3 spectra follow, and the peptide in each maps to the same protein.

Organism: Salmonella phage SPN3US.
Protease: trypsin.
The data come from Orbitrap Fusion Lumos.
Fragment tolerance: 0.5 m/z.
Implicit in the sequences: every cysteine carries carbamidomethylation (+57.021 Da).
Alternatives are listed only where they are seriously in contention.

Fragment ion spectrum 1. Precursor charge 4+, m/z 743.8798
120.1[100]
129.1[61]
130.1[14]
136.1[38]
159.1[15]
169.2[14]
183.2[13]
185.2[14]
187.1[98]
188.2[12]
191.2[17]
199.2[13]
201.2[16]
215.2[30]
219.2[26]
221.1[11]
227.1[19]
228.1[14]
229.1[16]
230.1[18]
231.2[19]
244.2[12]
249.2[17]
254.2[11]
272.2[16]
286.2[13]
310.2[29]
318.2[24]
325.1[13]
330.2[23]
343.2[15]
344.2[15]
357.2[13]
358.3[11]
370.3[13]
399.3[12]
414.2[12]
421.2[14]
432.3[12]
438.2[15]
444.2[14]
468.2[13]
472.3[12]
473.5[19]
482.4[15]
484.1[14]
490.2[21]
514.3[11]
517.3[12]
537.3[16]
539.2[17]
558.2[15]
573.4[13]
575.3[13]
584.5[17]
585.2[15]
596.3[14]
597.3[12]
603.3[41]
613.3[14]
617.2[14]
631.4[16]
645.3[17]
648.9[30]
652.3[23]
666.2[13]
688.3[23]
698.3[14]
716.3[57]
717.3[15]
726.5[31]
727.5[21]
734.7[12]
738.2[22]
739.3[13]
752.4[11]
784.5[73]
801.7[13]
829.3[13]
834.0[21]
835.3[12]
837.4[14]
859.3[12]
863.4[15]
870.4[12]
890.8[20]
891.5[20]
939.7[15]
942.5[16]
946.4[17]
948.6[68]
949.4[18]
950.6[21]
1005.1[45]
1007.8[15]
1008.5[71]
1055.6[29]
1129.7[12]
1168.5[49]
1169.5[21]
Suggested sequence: M(ox)AVGDLLFTLDNVDGVKPELYEVQYK, probability 99%
Fragment annotation:
y2	310.2
y3	438.2
y4	537.3
y5	666.2
y6	829.3
y7	942.5
y9	1168.5
y13++	784.5
y14++	834.0
y16++	948.6
y17++	1005.1
y18++	1055.6
b2	219.2
b3	318.2
b5	490.2
b6	603.3
b7	716.3
b8	863.4
y1-H2O	129.1
a2	191.2
b6-H2O or y9++	585.2
F immonium	120.1
Y immonium	136.1
b7 isotope	717.3
y9 isotope	1169.5

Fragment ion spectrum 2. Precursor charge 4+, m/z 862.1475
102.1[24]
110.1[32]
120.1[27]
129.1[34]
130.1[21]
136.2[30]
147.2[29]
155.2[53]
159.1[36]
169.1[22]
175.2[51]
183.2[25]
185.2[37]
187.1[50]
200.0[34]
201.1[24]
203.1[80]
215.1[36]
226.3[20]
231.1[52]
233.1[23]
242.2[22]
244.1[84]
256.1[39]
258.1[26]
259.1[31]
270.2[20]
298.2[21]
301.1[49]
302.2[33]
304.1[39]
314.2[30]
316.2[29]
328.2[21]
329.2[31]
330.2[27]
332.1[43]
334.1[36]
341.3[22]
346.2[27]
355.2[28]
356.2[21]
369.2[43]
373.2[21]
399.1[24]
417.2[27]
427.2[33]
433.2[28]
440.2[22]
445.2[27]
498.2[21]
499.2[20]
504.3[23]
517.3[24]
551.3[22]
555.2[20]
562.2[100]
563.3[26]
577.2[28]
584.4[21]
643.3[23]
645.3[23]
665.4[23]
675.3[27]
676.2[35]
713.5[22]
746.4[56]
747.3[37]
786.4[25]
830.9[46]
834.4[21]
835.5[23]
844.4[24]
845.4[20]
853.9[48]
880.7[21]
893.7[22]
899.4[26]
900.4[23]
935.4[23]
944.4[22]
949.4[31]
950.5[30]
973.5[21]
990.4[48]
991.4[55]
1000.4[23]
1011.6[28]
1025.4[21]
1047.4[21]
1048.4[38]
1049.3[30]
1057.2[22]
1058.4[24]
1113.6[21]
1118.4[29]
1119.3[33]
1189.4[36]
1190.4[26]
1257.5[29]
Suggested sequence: VMTLAESM(ox)TEHPELTAEEIQAQEDAIEEER, probability 99%
Fragment annotation:
y1	175.2
y2	304.1
y3	433.2
y4	562.2
y5	675.3
y6	746.4
y8	990.4
y9	1118.4
y10	1189.4
b2	231.1
b3	332.1
b4	445.2
b6	645.3
b3-H2O	314.2
b4-H2O	427.2
a2	203.1
H immonium	110.1
y4 isotope	563.3
y10 isotope	1190.4

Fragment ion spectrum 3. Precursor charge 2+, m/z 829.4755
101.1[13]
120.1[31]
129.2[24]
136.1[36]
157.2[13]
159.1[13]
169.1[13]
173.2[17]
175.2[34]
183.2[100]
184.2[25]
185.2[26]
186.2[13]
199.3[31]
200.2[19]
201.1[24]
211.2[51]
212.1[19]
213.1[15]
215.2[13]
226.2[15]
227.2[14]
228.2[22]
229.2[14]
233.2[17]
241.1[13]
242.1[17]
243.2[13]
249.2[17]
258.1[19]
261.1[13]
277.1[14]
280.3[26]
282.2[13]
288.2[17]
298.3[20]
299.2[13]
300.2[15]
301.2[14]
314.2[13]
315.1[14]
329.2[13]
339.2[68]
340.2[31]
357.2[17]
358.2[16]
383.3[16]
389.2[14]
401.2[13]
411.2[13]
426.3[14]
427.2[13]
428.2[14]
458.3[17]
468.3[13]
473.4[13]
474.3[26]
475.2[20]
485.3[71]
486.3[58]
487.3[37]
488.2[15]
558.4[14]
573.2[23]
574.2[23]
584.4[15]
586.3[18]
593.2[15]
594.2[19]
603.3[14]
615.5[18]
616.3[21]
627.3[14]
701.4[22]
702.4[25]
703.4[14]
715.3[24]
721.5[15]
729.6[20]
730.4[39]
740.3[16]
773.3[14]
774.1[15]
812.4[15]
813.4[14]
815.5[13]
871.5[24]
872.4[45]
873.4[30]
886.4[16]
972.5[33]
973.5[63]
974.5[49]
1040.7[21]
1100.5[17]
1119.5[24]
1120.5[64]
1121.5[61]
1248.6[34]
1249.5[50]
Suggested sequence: LSPIQFTGLQVWLR, probability 99%
Fragment annotation:
y1	175.2
y2	288.2
y3	474.3
y4	573.2
y5	701.4
y7	871.5
y8	972.5
y9	1119.5
y12++	729.6
b2	201.1
b3	298.3
b4	411.2
b2-H2O	183.2
b3-H2O	280.3
a2	173.2
a4	383.3
F immonium	120.1
W immonium	159.1

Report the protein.
Uncharacterized protein (SPN3US_0055, G5DEE8).

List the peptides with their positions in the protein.
LSPIQFTGLQVWLR (34-47), MAVGDLLFTLDNVDGVKPELYEVQYK (58-83), VMTLAESMTEHPELTAEEIQAQEDAIEEER (183-212).

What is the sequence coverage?
Out of 251 residues, 70; that is 28%.